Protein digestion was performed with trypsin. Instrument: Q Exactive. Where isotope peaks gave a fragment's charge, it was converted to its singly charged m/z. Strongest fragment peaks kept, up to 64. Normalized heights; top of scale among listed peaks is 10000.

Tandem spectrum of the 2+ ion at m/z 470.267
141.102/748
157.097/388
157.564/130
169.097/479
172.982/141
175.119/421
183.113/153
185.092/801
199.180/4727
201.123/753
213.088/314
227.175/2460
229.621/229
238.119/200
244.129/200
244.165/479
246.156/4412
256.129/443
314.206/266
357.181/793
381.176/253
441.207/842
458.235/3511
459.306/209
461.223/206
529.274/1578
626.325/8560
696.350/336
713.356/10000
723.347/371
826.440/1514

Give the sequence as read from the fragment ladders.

For the precursor at m/z 470.267 in charge state 2+, the neutral mass is 938.519 Da.

For the y series, read from the C-terminus and start from water plus a proton (19.018):
y1 175.119: +156.101 = R
y2 246.156: +71.037 = A
y4 458.235: +212.079 = a gap that fits D + P (order open)
y5 529.274: +71.039 = A
y6 626.325: +97.051 = P
y7 713.356: +87.031 = S
y8 826.440: +113.084 = L/I
How far from the last y ion to MH+? 113.09 = L/I

b series, N-terminal end first, starting from the mass of a proton (1.007):
b2 227.175: +226.168 = maybe L/I + L/I
b3 314.206: +87.031 = S

Putting the steps together: LLSPA[212.079]AR. This is not a full sequence. Read L as L or I.

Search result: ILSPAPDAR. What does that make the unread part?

212.079: PD, 212.080 by calculation
Calculated mass 938.519 Da; observed 938.519 Da.

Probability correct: 99%
Fragment annotation: 175.12 y1, 246.16 y2, 458.24 y4, 229.62 y4++, 529.27 y5, 626.33 y6, 713.36 y7, 357.18 y7++, 826.44 y8, 227.18 b2, 314.21 b3, 441.21 y4-NH3, 199.18 a2, 141.10 internal-PA-CO, 157.10 internal-SP-CO, 169.10 internal-PA, 183.11 internal-LS-H2O, 185.09 internal-SP, 201.12 internal-LS, 213.09 internal-PD, 238.12 internal-SPA-H2O, 256.13 internal-SPA, 381.18 internal-PAPD